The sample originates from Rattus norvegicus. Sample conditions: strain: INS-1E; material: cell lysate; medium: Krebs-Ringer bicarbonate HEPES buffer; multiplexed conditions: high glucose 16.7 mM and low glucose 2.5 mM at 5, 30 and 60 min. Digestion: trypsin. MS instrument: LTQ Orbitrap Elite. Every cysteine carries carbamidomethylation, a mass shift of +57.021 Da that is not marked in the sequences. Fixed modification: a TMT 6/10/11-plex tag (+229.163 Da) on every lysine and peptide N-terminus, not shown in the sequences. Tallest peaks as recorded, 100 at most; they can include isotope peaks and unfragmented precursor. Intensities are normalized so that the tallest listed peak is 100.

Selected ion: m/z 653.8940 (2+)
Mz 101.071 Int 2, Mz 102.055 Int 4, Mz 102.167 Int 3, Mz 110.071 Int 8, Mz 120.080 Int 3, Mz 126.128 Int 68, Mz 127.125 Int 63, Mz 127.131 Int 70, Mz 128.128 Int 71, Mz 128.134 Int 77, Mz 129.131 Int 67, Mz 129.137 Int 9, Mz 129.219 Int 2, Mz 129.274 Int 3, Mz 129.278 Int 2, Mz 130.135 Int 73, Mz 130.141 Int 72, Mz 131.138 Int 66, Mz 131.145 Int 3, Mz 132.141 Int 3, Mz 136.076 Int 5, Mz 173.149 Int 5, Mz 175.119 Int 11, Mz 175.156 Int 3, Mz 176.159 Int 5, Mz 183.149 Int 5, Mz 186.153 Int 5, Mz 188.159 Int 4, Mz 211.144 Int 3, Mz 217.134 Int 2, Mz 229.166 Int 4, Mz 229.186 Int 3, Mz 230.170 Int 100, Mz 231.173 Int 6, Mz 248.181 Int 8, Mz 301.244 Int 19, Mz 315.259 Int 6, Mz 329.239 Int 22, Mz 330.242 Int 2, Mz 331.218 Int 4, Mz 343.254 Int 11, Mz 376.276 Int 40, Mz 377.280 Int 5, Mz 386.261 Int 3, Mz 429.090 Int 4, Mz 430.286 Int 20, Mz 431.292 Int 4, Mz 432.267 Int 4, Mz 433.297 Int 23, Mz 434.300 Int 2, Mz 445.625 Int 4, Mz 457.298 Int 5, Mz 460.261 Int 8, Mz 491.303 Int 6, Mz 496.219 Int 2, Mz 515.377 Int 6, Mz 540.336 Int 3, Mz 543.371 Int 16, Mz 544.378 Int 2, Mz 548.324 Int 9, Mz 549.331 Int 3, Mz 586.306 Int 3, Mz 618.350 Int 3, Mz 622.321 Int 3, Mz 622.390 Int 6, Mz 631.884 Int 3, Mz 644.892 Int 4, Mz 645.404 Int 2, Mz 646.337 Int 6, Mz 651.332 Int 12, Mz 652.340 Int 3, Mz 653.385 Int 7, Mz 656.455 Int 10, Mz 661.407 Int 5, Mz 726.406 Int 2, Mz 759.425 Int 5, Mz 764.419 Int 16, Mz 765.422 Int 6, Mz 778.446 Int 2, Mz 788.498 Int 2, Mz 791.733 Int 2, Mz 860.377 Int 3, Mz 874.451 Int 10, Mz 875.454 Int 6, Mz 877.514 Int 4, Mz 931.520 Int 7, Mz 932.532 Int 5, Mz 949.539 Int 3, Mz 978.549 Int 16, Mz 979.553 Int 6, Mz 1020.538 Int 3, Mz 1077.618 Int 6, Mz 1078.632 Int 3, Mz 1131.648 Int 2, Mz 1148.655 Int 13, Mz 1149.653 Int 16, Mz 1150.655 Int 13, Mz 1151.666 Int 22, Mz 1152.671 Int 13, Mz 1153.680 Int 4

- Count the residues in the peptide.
  The peptide is 7 residues long.

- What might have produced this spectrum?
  {"VTILCDK": "99%"}

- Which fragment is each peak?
  376.276: y1 | 491.303: y2 | 651.332: y3 | 764.419: y4 | 978.549: y6 | 329.239: b1 | 430.286: b2 | 543.371: b3 | 656.455: b4 | 931.520: b6 | 301.244: a1 | 515.377: a3 | 644.892: p-H2O++ | 230.170: tag ion | 126.128: reporter ion | 127.125: reporter ion | 127.131: reporter ion | 128.128: reporter ion | 128.134: reporter ion | 129.131: reporter ion | 129.137: reporter ion | 130.135: reporter ion | 130.141: reporter ion | 131.138: reporter ion | 131.145: reporter ion | 132.141: reporter ion isotope | 231.173: tag ion isotope | 330.242: b1 isotope | 377.280: y1 isotope | 431.292: b2 isotope | 544.378: b3 isotope | 652.340: y3 isotope | 765.422: y4 isotope | 932.532: b6 isotope | 979.553: y6 isotope

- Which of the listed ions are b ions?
  b1, b2, b3, b4 and b6.

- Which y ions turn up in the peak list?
  y1, y2, y3, y4 and y6.

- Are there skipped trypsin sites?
  No missed cleavages.

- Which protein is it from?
  Embryonic polyadenylate-binding protein 2 (Pabpn1l, B0BNE4), residues 168 to 174; number of other genes with the same peptide: 1.